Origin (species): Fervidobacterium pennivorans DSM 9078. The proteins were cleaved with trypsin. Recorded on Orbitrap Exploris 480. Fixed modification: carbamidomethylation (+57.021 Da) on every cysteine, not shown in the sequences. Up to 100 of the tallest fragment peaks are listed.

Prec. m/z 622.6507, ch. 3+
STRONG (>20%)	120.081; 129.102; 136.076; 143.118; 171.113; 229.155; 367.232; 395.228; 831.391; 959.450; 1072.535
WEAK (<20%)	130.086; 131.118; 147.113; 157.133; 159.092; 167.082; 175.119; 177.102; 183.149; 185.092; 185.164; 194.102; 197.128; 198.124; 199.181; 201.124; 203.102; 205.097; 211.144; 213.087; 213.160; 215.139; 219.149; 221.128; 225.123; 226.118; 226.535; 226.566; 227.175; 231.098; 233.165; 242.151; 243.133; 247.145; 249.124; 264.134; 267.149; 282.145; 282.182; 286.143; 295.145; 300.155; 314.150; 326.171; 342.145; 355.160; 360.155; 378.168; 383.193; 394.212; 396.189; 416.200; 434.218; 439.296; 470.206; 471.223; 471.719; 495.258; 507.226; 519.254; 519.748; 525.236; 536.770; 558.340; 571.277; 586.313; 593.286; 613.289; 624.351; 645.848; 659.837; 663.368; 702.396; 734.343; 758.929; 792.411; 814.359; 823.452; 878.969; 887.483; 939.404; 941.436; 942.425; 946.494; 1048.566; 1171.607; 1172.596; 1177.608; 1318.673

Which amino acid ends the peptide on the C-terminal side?
Arginine, written R.

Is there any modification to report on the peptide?
Modifications to report: none.

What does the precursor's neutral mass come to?
A neutral mass of 1864.930 Da follows from (m/z − 1.00728) × 3.

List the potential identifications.
GIETFFVIQPYHMQR [very high]

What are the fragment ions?
imm F (120.081) | imm Y (136.076) | a2+ (143.118) | b2+ (171.113) | y1+ (175.119) | internal VI-CO (185.164) | internal QP-CO (198.124) | internal ET-CO (203.102) | internal ET-H2O (213.087) | internal VI (213.160) | internal IE-CO (215.139) | internal FV-CO (219.149) | internal TF-CO (221.128) | internal IE-H2O (225.123) | internal QP (226.118) | internal ET (231.098) | internal IQ (242.151) | internal IE (243.133) | internal FV (247.145) | internal TF (249.124) | internal FF-CO (267.149) | b3-H2O+ (282.145) | y4++ (286.143) | internal FF (295.145) | b3+ (300.155) | internal ETF-H2O (360.155) | internal ETF (378.168) | b4-H2O+ (383.193) | internal FFV (394.212) | internal TFF (396.189) | y6++ (416.200) | y3+ (434.218) | y7-NH3++ (471.719) | internal TFFV (495.258) | internal ETFF (525.236) | y8++ (536.770) | y4+ (571.277) | y10++ (659.837) | y5+ (734.343) | y6-NH3+ (814.359) | y6+ (831.391) | y7-NH3+ (942.425) | y7+ (959.450) | y8+ (1072.535) | y9+ (1171.607) | y10+ (1318.673)

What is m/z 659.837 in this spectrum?
Assignment for m/z 659.837: y10++, i.e. the last 10 residues (FVIQPYHMQR), charge 2+.

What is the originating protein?
Serine hydrolase (FSH1) (Ferpe_0578, H9UB17), residues 80 to 94.

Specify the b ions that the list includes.
b2 and b3.

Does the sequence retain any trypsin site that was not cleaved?
Zero missed sites.